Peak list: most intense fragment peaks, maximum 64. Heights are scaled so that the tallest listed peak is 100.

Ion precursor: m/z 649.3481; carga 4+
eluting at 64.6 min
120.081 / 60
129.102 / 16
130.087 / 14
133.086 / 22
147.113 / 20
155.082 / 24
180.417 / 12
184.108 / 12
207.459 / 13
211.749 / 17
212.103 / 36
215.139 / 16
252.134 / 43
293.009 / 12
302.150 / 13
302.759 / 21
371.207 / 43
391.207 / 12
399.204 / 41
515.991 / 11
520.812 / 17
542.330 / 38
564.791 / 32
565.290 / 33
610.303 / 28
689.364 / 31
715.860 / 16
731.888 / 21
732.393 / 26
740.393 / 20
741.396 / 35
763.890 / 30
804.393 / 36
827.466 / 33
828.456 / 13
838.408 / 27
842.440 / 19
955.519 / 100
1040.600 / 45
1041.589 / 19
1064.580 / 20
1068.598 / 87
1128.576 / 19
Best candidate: LTVLREDQLPPGFPNIDM(+15.99)GPQLK [fairly confident]
Modified residues: oxidation on M18
Molecular formula: C116H188N30O35S
Precursor error: +2.3 ppm
Backbone bonds with an ion: 9 of 22
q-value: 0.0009
Residues the ladder does not order: L1-T2, V3-D7, P10-F13, P14-I16, G19-L22
Annotation:
120.081 / 60 <imm. F>
129.102 / 16 <y1-H2O>
130.087 / 14 <y1-NH3>
133.086 / 22 <?>
147.113 / 20 <y1>
155.082 / 24 <internal PG>
180.417 / 12 <?>
184.108 / 12 <internal PN-CO>
207.459 / 13 <?>
211.749 / 17 <?>
212.103 / 36 <internal PN>
215.139 / 16 <b2>
252.134 / 43 <internal PPG>
293.009 / 12 <?>
302.150 / 13 <internal PGF>
302.759 / 21 <?>
371.207 / 43 <?>
391.207 / 12 <?>
399.204 / 41 <internal PPGF>
515.991 / 11 <?>
520.812 / 17 <?>
542.330 / 38 <y5>
564.791 / 32 <y10(2+)>
565.290 / 33 <y10(2+) iso1>
610.303 / 28 <internal PPGFPN>
689.364 / 31 <y6>
715.860 / 16 <?>
731.888 / 21 <y14-CH4SO(2+)>
732.393 / 26 <y14-CH4SO(2+) iso1>
740.393 / 20 <y7-CH4SO>
741.396 / 35 <?>
763.890 / 30 <y14(2+)>
804.393 / 36 <y7>
827.466 / 33 <b7>
828.456 / 13 <?>
838.408 / 27 <?>
842.440 / 19 <?>
955.519 / 100 <b8>
1040.600 / 45 <?>
1041.589 / 19 <?>
1064.580 / 20 <y10-CH4SO>
1068.598 / 87 <b9>
1128.576 / 19 <y10>

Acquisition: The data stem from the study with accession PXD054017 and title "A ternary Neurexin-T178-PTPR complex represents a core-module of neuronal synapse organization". Organisms in this study: Mus musculus and Rattus norvegicus. The sample: genotype: T178B knockdown (shRNA); treatment: affinity purification with anti-PTPRS; method: Q Exactive HF-X, HCD top25. For digestion, trypsin was used.